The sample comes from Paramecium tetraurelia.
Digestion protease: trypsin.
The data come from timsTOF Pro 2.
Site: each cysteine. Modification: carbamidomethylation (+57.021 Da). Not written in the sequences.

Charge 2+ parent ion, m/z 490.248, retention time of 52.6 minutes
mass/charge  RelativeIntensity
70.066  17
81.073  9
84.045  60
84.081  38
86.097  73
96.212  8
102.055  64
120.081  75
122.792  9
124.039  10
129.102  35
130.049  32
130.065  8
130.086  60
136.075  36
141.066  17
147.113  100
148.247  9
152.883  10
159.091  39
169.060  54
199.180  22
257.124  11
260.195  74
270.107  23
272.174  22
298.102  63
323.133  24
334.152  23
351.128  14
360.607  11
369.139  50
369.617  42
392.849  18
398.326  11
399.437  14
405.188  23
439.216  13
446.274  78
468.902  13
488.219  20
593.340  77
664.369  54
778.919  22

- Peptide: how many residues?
  The peptide has 8 residues.

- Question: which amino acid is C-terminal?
  Lysine, written K.

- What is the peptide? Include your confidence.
  EGEAFWIK, 0.99

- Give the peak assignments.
  E-H2O immonium 84.05
K-NH3 immonium 84.08
L/I immonium 86.10
a1 102.06
F immonium 120.08
y1-H2O 129.10
y1-NH3 130.09
y1 147.11
W immonium 159.09
b2-H2O 169.06
y2 260.20
b3-H2O 298.10
int(FW) 334.15
b4-H2O 369.14
int(AFW) 405.19
y3 446.27
y4 593.34
y5 664.37

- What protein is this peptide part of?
  Catalase (GSPATT00017256001, A0DIN2), residues 208 to 215 (not unique: other genes encoding it, 1).

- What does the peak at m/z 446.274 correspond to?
  The signal at m/z 446.274 is annotated y3: the last 3 residues (WIK), charge 1+.